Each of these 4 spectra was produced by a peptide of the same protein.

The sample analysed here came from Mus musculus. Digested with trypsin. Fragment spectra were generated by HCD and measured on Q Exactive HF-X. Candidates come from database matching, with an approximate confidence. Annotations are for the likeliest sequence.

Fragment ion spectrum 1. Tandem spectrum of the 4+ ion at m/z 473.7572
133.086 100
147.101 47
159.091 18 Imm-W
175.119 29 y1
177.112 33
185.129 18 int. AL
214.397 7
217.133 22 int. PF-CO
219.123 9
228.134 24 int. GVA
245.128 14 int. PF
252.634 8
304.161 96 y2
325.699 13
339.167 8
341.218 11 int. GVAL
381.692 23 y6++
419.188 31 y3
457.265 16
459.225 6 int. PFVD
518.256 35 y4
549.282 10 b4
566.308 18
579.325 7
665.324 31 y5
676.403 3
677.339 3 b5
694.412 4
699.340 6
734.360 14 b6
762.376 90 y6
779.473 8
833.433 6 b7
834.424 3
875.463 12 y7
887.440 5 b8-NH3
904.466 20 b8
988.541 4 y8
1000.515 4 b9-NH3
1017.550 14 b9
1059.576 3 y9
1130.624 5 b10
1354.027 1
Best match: KYAWQGVALLPFVDER
Estimated confidence: 0.99

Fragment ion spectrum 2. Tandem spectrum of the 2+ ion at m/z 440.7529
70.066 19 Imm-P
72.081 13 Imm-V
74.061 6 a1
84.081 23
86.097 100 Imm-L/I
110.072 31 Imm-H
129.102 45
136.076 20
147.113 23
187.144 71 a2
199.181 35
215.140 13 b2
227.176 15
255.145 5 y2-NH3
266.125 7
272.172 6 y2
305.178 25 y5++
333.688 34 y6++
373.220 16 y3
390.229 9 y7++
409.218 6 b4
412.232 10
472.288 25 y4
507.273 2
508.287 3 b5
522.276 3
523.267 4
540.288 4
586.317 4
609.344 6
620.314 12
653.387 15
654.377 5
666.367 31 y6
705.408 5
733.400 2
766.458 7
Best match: TLGHVTPR
Estimated confidence: 0.99

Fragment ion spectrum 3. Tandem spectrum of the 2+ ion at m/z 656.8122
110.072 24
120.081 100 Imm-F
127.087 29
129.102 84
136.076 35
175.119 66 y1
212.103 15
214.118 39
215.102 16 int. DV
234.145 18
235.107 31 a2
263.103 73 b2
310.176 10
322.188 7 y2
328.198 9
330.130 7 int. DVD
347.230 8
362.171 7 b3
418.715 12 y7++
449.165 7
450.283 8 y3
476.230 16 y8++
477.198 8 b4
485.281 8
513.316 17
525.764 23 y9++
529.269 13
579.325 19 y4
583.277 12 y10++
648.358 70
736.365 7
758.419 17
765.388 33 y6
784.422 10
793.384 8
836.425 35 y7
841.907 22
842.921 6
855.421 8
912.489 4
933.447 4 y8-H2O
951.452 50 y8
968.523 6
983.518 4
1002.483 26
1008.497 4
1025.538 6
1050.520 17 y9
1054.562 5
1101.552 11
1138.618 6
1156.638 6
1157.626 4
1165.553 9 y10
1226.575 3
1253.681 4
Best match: FDVDAADEKFR
Estimated confidence: 0.99

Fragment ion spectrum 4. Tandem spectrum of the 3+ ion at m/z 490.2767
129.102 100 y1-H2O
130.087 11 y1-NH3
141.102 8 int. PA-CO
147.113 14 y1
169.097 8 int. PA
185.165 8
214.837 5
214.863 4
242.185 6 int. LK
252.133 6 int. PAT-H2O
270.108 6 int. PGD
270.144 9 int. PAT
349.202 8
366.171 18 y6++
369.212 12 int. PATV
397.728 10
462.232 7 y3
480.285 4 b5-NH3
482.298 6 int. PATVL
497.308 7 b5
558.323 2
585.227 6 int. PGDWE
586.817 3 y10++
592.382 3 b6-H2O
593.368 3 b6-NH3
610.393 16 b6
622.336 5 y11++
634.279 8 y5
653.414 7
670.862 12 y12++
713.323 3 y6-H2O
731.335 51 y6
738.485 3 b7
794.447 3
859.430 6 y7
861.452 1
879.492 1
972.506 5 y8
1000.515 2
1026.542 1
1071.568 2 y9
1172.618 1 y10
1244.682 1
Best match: KPATVLKPGDWEK
Estimated confidence: 0.99

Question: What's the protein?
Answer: 5'-3' exoribonuclease 2 (Xrn2, Q9DBR1).

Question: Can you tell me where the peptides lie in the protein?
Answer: FDVDAADEKFR (525-535), KYAWQGVALLPFVDER (641-656), KPATVLKPGDWEK (776-788), TLGHVTPR (817-824).

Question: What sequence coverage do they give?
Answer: The peptides include 48 of the 951 residues of the protein (5%).